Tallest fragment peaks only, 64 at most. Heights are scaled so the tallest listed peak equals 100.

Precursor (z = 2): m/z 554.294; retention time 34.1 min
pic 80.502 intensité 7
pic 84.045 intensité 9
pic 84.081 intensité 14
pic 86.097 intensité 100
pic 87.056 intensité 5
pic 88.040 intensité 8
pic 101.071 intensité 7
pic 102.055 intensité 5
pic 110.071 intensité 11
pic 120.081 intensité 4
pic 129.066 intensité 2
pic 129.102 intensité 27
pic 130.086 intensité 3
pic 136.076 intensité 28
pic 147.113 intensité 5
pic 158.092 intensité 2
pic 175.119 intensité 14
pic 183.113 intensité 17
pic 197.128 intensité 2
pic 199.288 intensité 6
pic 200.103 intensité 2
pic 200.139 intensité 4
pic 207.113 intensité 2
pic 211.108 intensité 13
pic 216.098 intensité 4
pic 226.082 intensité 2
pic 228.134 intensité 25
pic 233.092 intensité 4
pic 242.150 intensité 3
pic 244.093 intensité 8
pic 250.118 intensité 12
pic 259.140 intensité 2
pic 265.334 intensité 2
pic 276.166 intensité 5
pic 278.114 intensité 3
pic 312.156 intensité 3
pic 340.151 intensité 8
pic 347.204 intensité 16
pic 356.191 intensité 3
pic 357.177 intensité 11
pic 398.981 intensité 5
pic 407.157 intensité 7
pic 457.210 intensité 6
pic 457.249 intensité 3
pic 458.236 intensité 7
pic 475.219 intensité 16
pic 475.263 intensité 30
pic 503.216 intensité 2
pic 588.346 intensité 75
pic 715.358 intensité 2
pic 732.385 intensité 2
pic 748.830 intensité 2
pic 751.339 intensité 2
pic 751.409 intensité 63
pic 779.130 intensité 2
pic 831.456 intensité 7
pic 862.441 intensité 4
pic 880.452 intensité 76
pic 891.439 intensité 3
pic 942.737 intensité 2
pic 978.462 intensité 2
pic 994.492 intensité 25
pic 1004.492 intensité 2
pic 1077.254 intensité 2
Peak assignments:
175.119 y1 +R
276.166 y2 +T
347.204 y3 +A
475.263 y4 +Q
588.346 y5 +L
751.409 y6 +Y
880.452 y7 +E
994.492 y8 +N
228.134 b2 +LN
357.177 b3 +E
158.092 y1-NH3
259.140 y2-NH3
457.249 y4-H2O
458.236 y4-NH3
862.441 y7-H2O
211.108 b2-NH3
340.151 b3-NH3
503.216 b4-NH3
200.139 a2
200.103 internal QA
216.098 internal NE-CO
226.082 internal NE-H2O
242.150 internal LQ
244.093 internal NE
407.157 internal NEY
84.045 Imm-E-H2O
86.097 Imm-L/I
87.056 Imm-N
101.071 Imm-Q
102.055 Imm-E
136.076 Imm-Y
ID: LNEYLQATR (0.99)
Calculated monoisotopic mass: 1106.5720 Da
Bonds covered: 8 of 8
Precursor neutral mass: 1106.573 Da
Residues whose order the peaks leave open: none

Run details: The sample derives from Schistosoma mansoni. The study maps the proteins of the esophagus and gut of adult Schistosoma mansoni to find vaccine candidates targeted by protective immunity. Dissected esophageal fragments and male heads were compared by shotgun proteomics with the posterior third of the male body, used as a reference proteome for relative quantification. Sample conditions: material: esophageal fragment; time: adult, 45 days after mouse infection. Peptides were generated by digestion with trypsin.